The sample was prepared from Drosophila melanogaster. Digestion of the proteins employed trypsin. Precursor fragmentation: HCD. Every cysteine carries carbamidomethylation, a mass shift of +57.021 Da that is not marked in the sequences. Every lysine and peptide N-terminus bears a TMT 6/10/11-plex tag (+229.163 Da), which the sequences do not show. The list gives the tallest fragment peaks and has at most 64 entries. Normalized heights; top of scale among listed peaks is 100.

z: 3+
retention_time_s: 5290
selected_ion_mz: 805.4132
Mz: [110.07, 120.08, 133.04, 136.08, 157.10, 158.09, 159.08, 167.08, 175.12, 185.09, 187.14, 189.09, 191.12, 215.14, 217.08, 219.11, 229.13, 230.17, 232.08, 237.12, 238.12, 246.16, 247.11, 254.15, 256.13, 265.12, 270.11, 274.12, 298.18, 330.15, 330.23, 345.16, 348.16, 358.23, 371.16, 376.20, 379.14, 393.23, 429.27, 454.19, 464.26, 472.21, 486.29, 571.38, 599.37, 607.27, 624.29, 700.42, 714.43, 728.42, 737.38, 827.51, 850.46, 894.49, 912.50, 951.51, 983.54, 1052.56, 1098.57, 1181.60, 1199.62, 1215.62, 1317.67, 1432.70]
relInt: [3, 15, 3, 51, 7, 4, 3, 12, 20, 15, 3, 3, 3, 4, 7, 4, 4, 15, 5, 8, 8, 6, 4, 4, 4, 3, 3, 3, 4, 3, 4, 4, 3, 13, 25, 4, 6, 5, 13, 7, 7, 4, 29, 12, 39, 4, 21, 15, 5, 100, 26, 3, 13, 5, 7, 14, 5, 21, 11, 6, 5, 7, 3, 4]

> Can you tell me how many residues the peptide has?
Peptide length = 20 residues.

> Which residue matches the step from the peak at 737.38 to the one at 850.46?
The gap amounts to 113.08; the matching residue is leucine or isoleucine (L/I) at residue mass 113.08.

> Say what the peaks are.
imm F 120.08
imm C(cam) 133.04
imm Y 136.08
internal PS-CO 157.10
y1-NH3 158.09
internal SA 159.08
internal PS-H2O 167.08
y1 175.12
internal PS 185.09
internal TL-CO 187.14
internal DT-CO 189.09
internal AF-CO 191.12
internal TL 215.14
internal DT 217.08
internal AF 219.11
y2-NH3 229.13
intact tag 230.17
internal CA 232.08
internal TY-CO 237.12
internal PSA-H2O 238.12
y2 246.16
internal TY-H2O 247.11
internal PSA 256.13
internal TY 265.12
internal LC 274.12
a1 330.23
internal LCA 345.16
b1 358.23
internal PSAD 371.16
y3-NH3 376.20
internal CAF 379.14
y3 393.23
b2 429.27
y4 464.26
internal PSADT 472.21
b3 486.29
a4 571.38
b4 599.37
y5-NH3 607.27
y5 624.29
a5 700.42
b5 728.42
y6 737.38
y7 850.46
b7-H2O 894.49
b7 912.50
y8 951.51
b8 983.54
y9 1052.56
b9 1098.57
b10-H2O 1181.60
b10 1199.62
y10 1215.62

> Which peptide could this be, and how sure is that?
QAGLEPSADTYTTLLCAFAR
Probability: 99%

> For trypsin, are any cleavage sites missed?
No missed sites.

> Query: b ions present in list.
b1, b2, b3, b4, b5, b7, b8, b9 and b10.

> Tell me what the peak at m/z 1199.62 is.
Ion: b10. m/z: 1199.62. Corresponds to the first 10 residues (QAGLEPSADT), charge 1+.

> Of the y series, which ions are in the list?
y1, y2, y3, y4, y5, y6, y7, y8, y9 and y10.